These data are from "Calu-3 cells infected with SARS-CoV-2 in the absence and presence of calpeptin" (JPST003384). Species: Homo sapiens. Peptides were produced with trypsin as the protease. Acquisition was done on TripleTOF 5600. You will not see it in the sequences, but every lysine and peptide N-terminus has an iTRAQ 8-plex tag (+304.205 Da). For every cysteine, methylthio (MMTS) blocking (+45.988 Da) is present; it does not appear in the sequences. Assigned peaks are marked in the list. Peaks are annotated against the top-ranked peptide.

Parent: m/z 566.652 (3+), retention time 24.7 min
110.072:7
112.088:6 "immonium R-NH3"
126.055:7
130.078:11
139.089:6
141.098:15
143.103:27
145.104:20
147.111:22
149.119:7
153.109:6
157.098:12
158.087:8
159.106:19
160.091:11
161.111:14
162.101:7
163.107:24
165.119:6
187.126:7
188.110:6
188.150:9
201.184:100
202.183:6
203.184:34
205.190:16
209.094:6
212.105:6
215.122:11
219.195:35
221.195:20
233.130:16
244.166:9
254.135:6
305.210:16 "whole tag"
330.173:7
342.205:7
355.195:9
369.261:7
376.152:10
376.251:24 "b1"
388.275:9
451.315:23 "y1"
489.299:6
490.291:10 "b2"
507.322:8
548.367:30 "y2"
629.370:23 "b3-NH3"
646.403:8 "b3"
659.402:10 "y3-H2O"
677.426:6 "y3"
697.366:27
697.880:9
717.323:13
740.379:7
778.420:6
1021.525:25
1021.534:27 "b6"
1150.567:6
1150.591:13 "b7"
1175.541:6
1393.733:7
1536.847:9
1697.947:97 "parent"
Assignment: ANRPYDEPK [99%]
Modifications: only the fixed ones; Monoisotopic mass: 1696.9358 Da; Matched intensity: 30%; Bond coverage: 6 of 8; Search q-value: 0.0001; Organism: Homo sapiens; Observed mass: 1696.934 Da; Residues whose order the peaks leave open: P4-D6